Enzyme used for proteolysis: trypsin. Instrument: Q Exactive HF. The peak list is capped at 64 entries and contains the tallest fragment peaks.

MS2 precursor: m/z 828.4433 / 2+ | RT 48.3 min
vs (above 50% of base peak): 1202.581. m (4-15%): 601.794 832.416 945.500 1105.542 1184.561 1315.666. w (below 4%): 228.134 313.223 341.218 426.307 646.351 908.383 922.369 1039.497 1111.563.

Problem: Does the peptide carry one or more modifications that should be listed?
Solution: Yes, the peptide is modified: carbamidomethylation on C7.

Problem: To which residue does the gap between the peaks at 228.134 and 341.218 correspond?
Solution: The gap amounts to 113.084; the matching residue is leucine or isoleucine (L/I) at residue mass 113.084.

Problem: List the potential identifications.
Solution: GLGIIPC(cam)IGETLEQR
Confidence: almost certain, 99%
Not ruled out: none found

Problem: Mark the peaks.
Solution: 1202.581 (y10), 1315.666 (y11), 832.416 (y7), 945.500 (y8), 1184.561 (y10-H2O), 601.794 (y10^2), 341.218 (b4), 313.223 (a4), 646.351 (y5), 228.134 (b3)

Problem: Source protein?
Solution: Plastid triose phosphate isomerase (A6XGS7, Polytomella parva), residues 154 to 168.

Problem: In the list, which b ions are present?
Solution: b3 and b4.